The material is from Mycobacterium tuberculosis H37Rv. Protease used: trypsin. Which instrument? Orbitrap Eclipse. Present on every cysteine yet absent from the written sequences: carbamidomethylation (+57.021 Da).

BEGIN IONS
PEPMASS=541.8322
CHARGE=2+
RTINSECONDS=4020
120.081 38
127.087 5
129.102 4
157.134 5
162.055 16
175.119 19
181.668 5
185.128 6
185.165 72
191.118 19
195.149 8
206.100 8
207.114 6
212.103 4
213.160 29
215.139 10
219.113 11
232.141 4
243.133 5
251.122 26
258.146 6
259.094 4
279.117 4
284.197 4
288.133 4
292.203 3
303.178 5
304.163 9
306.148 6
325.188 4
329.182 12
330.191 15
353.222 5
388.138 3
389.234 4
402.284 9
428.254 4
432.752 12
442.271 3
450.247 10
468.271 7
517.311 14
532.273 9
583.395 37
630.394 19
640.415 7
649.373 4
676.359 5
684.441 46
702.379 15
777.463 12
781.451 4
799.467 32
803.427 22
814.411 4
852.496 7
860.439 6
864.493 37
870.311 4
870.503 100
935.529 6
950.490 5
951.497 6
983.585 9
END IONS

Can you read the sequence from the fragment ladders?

Precursor m/z 541.8322, charge 2+, neutral mass 1081.650 Da.

Reading from the C-terminal end, the y series starts at water plus a proton (19.018):
y1 175.119: +156.101 = R
y? 583.395: +408.276 = a stretch of undetermined residues
y? 684.441: +101.046 = T
y? 799.467: +115.026 = D
y? 870.503: +71.036 = A
y? 983.585: +113.082 = L/I
The gap from the last y ion to the whole peptide (MH+) is 99.07, which corresponds to V

b ions: N-terminus first, starting mass one proton (1.007):
b2 213.160: +212.153 = possibly L/I + V (order not shown)
b3 284.197: +71.037 = A

From these steps alone: VLADT<408.276>R. Leu and Ile weigh the same, so both are written L.

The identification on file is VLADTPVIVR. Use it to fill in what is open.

- PVIV: calculated 408.274, observed 408.276
Peptide mass: 1081.650 Da (calculated).

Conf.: firm
Ion assignments: 157.134 = LA-CO internal, 175.119 = y1, 185.128 = LA internal, 185.165 = a2, 195.149 = b2-H2O, 213.160 = b2, 284.197 = b3, 292.203 = y5(2+), 583.395 = y5, 684.441 = y6, 781.451 = y7-H2O, 799.467 = y7, 852.496 = y8-H2O, 870.503 = y8, 983.585 = y9
Likely co-fragmented peptide: FASFIDKVR (2+), giving 219.113 = b2, 402.284 = y3, 517.311 = y4, 630.394 = y5, 777.463 = y6, 864.493 = y7, 935.529 = y8